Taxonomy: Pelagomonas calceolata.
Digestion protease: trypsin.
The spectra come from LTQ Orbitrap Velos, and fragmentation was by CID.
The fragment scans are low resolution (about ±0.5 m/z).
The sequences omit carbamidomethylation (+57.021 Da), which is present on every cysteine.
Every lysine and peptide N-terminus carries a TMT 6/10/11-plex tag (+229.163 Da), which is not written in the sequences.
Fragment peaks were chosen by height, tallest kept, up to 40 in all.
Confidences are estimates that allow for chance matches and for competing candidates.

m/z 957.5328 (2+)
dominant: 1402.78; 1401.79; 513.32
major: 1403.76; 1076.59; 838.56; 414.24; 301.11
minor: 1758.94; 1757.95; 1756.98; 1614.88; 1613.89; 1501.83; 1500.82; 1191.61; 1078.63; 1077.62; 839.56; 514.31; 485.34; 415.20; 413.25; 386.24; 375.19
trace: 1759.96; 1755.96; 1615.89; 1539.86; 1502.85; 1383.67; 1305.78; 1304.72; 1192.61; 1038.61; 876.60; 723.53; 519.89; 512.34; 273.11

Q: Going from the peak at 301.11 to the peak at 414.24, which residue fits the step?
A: The interval measures 113.13 and matches leucine or isoleucine (L/I), residue mass 113.08.

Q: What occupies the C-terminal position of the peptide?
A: R, that is, arginine.

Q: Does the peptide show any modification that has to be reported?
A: None.

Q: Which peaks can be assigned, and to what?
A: 375.19: y3 | 876.60: y7 | 1076.59: y9 | 1191.61: y10 | 1304.72: y11 | 1401.79: y12 | 1500.82: y13 | 1613.89: y14 | 301.11: b1 | 414.24: b2 | 513.32: b3 | 723.53: b5 | 838.56: b6 | 1038.61: b8 | 1539.86: b12 | 1383.67: y12-H2O | 273.11: a1 | 386.24: a2 | 485.34: a3 | 415.20: b2 13C | 514.31: b3 13C | 839.56: b6 13C | 1077.62: y9 13C | 1192.61: y10 13C | 1402.78: y12 13C | 1501.83: y13 13C | 1614.88: y14 13C

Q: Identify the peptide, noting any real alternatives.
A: ALVPLDEAMQIESLR
Reliability: almost certain

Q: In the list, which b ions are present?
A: b1, b2, b3, b5, b6, b8 and b12.

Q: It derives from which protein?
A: Alanine--tRNA ligase (PCAL00307_LOCUS6608, A0A7S4E571), residues 767 to 781; number of other genes with the same peptide: 1.

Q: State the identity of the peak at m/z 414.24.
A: Identity of m/z 414.24: b2 - the first 2 residues (AL), charge 1+.